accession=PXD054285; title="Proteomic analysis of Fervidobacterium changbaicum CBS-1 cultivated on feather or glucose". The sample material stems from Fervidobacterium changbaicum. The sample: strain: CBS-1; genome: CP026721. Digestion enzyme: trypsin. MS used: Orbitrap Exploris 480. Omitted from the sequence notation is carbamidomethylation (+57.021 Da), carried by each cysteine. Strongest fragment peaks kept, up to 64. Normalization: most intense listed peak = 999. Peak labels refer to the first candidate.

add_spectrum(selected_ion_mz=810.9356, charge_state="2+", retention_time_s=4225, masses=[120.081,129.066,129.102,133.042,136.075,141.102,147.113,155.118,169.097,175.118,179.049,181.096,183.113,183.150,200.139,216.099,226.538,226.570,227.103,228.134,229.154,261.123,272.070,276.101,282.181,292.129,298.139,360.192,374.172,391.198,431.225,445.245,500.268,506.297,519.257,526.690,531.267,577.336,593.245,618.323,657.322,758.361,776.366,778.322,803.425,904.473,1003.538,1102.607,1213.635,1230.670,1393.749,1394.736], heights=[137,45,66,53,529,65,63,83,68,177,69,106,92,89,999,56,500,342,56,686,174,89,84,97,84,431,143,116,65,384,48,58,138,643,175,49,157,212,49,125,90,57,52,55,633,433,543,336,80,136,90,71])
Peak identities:
mz,ion
147.113,y1
506.297,y4
577.336,y5
803.425,y7
904.473,y8
1003.538,y9
1102.607,y10
1230.670,y11
1393.749,y12
228.134,b2
391.198,b3
519.257,b4
618.323,b5
129.102,y1-H2O
229.154,y2-NH3
1213.635,y11-NH3
374.172,b3-NH3
200.139,a2
141.102,AP-CO internal
169.097,AP internal
227.103,PE internal
261.123,PY internal
292.129,YQ internal
298.139,PEA internal
360.192,PYV internal
431.225,APYV internal
657.322,PEAPYV internal
136.075,imm(Y)
Leading candidate: NIYQVVTPEAPYVK [99%]
Mods: none
Bonds covered: 9 of 13
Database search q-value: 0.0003
Protein: Bifunctional UDP-sugar hydrolase/5'-nucleotidase (CBS1_01430, A0ABX5QQ00)
Protein positions: 292-305
Organism: Fervidobacterium changbaicum
Neutral mass: 1619.857 Da
Order taken from the database: N1-I2, P8-E9, P11-V13